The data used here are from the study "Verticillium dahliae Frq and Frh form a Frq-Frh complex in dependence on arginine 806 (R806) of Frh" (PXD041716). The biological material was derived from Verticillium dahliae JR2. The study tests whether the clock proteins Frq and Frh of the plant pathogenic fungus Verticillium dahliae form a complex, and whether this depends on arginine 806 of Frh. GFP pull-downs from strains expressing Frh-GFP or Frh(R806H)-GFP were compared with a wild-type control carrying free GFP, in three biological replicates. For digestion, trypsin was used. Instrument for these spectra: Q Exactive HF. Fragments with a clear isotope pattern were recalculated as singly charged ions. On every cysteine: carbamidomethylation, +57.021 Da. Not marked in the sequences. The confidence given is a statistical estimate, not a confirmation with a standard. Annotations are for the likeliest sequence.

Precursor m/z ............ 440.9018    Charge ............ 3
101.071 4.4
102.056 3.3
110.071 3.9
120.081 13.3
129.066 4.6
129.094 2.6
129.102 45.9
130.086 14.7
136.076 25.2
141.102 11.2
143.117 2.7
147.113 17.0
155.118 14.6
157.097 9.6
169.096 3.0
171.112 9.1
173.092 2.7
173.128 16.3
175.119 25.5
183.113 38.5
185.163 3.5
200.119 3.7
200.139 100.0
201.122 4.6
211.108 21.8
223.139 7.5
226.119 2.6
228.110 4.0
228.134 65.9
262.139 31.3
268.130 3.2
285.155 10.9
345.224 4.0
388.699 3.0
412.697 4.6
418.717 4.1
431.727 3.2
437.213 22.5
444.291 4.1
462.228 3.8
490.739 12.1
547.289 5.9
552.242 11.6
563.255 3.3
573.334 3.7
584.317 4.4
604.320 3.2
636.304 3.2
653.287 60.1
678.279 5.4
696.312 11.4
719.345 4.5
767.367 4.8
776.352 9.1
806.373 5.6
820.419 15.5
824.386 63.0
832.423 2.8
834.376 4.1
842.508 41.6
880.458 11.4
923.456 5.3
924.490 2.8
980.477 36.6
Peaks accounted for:
| m/z | ion |
|---|---|
| 147.11 | y1+ |
| 262.14 | y2+ |
| 767.37 | y6+ |
| 824.39 | y7+ |
| 412.70 | y7++ |
| 923.46 | y8+ |
| 462.23 | y8++ |
| 980.48 | y9+ |
| 490.74 | y9++ |
| 547.29 | y10++ |
| 228.13 | b2+ |
| 129.10 | y1-H2O+ |
| 130.09 | y1-NH3+ |
| 806.37 | y7-H2O+ |
| 211.11 | b2-NH3+ |
| 200.14 | a2+ |
| 101.07 | int GA-CO |
| 129.07 | int GA |
| 143.12 | int LG-CO |
| 157.10 | int GV |
| 171.11 | int LG |
| 285.16 | int NLG |
| 136.08 | immonium Y |
Proposed sequence: INLGVGAYRDDK 0.99
Precursor mass error: +0.2 ppm | Share of listed intensity explained: 56% | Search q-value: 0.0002 | Observed mass: 1319.684 Da | Residues the ladder does not order: I1-N2, A7-D10